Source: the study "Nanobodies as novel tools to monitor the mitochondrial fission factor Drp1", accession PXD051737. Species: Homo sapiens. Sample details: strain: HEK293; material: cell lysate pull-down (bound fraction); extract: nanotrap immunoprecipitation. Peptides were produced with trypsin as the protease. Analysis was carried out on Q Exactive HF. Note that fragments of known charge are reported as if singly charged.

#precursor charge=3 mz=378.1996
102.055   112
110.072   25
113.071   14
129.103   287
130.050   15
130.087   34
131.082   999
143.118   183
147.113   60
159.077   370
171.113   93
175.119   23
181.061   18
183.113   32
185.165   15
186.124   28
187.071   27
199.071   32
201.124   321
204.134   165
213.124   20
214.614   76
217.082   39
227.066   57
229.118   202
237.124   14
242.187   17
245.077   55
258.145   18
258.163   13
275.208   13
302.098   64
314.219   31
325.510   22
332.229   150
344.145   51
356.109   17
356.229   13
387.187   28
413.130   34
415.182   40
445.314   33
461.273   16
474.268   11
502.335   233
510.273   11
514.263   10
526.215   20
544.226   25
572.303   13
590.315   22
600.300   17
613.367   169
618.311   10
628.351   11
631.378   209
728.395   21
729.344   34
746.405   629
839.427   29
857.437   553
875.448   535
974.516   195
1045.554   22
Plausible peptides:
- SAVEDEGLKGK, 99%
Modifications: none
Formula: C47H81N13O19
Error: -0.2 ppm
Explained intensity: 91%
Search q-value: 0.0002
Protein's organism: Homo sapiens
Precursor neutral mass: 1131.577 Da
Order not fixed by the main ion series: none
Explained peaks:
Imm-E	102.06
y1-H2O	129.10
y1-NH3	130.09
a2	131.08
internal AV-CO	143.12
y1	147.11
b2	159.08
internal AV	171.11
y2-H2O	186.12
internal EG	187.07
internal VE-CO	201.12
y2	204.13
internal ED-CO	217.08
internal ED-H2O	227.07
internal VE	229.12
internal LK	242.19
internal ED	245.08
b3	258.15
internal DEG	302.10
y3-H2O	314.22
y9^3+	325.51
y3	332.23
internal VED	344.15
internal GLKG	356.23
b4	387.19
internal AVED	415.18
y4	445.31
y5	502.34
y6-H2O	613.37
y6	631.38
y7-H2O	728.40
y7	746.41
y8-H2O	857.44
y8	875.45
y9	974.52
y10	1045.55